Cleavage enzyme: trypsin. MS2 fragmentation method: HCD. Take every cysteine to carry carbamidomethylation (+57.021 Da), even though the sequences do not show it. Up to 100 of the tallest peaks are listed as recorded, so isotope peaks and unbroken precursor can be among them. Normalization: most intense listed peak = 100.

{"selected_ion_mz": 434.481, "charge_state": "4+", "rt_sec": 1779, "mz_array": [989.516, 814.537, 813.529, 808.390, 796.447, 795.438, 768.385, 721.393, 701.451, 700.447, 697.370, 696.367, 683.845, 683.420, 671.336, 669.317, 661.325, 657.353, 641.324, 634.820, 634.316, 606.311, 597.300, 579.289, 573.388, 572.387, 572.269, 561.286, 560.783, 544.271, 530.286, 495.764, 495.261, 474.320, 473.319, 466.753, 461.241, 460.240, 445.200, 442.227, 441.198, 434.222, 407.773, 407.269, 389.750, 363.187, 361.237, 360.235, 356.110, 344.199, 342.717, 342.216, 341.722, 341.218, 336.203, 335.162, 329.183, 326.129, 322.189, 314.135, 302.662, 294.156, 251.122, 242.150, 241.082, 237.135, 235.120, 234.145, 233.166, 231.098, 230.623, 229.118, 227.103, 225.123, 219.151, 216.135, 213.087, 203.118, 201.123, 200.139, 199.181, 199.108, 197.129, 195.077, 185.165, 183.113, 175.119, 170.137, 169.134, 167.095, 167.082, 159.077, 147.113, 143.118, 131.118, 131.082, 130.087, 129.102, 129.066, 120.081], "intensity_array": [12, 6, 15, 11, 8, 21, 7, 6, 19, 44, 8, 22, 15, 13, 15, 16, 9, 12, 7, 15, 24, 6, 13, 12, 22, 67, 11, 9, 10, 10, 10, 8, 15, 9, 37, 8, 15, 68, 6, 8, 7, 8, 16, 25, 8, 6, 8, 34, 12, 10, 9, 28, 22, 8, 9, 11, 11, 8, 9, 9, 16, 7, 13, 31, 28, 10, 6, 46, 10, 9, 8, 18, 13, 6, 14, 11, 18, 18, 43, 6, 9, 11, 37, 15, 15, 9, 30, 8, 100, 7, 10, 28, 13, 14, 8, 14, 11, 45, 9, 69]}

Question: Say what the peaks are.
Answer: F immonium (120.081) | y_1-H2O (129.102) | y_1-NH3 (130.087) | a_2 (131.082) | y_1 (147.113) | b_2 (159.077) | y_2-H2O (216.135) | y_4++ (230.623) | y_2 (234.145) | GHV internal (294.156) | PES internal (314.135) | MGH internal (326.129) | HVV internal (336.203) | PVF internal (344.199) | y_3 (363.187) | y_4-H2O (442.227) | y_4 (460.240) | y_4 iso1 (461.241) | y_8++ (466.753) | y_9++ (495.261) | y_9++ iso1 (495.764) | y_10++ (560.783) | y_10++ iso1 (561.286) | y_5-H2O (579.289) | y_5 (597.300) | y_11++ (634.316) | y_11++ iso1 (634.820) | PVFMGH internal (669.317) | y_12++ (683.845) | y_6 (696.367) | y_6 iso1 (697.370) | y_7 (795.438) | y_7 iso1 (796.447) | y_9 (989.516)

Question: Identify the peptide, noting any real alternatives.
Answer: TGIPVFMGHVVHPESK
Estimated confidence: 0.99

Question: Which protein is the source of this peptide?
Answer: Serine protease inhibitor (serp1, Q8WT41), residues 367 to 382; it is shared, with other genes numbering 2.

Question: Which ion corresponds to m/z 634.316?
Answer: m/z 634.316 represents y_11++, namely the last 11 residues (FMGHVVHPESK), charge 2+.